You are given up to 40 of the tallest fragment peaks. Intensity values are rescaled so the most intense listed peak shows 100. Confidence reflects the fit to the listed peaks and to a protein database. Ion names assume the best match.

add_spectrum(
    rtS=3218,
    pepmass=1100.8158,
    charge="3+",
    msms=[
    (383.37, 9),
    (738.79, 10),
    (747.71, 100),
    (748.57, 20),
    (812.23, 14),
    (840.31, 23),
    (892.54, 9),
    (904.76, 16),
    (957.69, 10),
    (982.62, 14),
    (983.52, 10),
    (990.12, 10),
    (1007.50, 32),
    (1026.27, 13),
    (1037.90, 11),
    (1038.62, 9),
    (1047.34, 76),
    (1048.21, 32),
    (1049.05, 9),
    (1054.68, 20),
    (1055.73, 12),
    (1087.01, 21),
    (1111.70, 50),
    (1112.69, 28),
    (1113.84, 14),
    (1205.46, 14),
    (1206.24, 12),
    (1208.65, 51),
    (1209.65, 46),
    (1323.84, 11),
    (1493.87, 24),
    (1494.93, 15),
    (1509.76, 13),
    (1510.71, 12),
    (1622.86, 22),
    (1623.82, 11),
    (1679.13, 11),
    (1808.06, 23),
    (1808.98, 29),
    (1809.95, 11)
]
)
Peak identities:
| m/z | ion |
|---|---|
| 957.69 | y10 |
| 1054.68 | y11 +P |
| 1111.70 | y12 +G |
| 1323.84 | y14 +PD |
| 1493.87 | y16 +P(ox)G |
| 747.71 | y16^2 |
| 1047.34 | y22^2 |
| 1509.76 | y32^2 |
| 1026.27 | y33^3 +G |
| 1208.65 | b14 |
| 812.23 | b18^2 |
| 904.76 | b20^2 +GQ |
| 840.31 | y18^2 or b19^2 |
| 1055.73 | y11 iso1 |
| 1112.69 | y12 iso1 |
| 1209.65 | b14 iso1 |
| 1494.93 | y16 iso1 |
Suggested sequence: GPAGP(ox)P(ox)GGP(ox)GDKGDP(ox)GEDGQP(ox)GPDGPP(ox)GPAGTTGQR
Chance of being right: 0.30
Runners-up: GP(ox)AGPP(ox)GGP(ox)GDKGDP(ox)GEDGQP(ox)GPDGPP(ox)GPAGTTGQR, 0.05
Localization is not certain.

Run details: Taxonomy: Homo sapiens. Sample conditions: material: carotid atherosclerotic plaque tissue; clinical group: carotid atherosclerosis; method: SDS-PAGE in-gel tryptic digest, label-free LC-MS/MS; fraction: gel band 3. Enzymatic digestion was performed using trypsin. Acquired with CID fragmentation. MS2 resolution: low (0.5 m/z tolerance).